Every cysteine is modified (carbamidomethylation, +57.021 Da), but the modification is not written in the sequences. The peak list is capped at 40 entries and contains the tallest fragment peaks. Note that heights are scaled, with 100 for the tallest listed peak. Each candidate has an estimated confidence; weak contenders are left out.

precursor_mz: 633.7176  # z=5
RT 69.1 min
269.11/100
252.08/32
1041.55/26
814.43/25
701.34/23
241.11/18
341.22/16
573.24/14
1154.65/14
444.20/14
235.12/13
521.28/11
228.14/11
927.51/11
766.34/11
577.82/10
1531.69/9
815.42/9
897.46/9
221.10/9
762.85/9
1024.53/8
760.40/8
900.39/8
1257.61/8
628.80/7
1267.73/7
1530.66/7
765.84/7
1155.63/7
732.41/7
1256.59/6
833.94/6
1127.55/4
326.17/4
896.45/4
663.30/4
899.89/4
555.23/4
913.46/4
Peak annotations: 444.20 [y3], 573.24 [y4], 701.34 [y5], 814.43 [y6], 927.51 [y7], 1041.55 [y8], 521.28 [y8^2], 1154.65 [y9], 577.82 [y9^2], 1267.73 [y10], 269.11 [b2], 762.85 [b13^2], 899.89 [b15^2], 555.23 [y4-H2O], 1024.53 [y8-NH3], 732.41 [y12-NH3^2], 663.30 [b6-H2O], 241.11 [a2], 228.14 [internal-IN], 235.12 [internal-HP], 326.17 [internal-PDL], 341.22 [internal-LIN], 900.39 [b15^2 iso1]
Assignment: MHPDLSPHLHTEECNVLINLLKECHK [0.90]
Calculated mass: 3163.5365 Da
Mass error: +4.8 ppm
Share of listed intensity explained: 71%
Protein's organism: Homo sapiens
Precursor neutral mass: 3163.552 Da
Residues the ladder does not order: M1-H2, P3-E13, C14-N15, C24-K26

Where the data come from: Source species: Homo sapiens. The study compares the global phosphoproteomes of two patient-matched colon cancer cell lines, SW480 (primary tumour) and SW620 (lymph node metastasis), to find constitutive signalling changes linked to metastasis. Three replicate samples (A, B, C) were fractionated and enriched for phosphopeptides by IMAC or TiO2, with non-enriched peptide runs also acquired. Experimental condition: material: cultured colon cancer cells; method: Q Exactive LC-MS/MS. Proteins were subjected to digestion with trypsin. Fragmentation: HCD.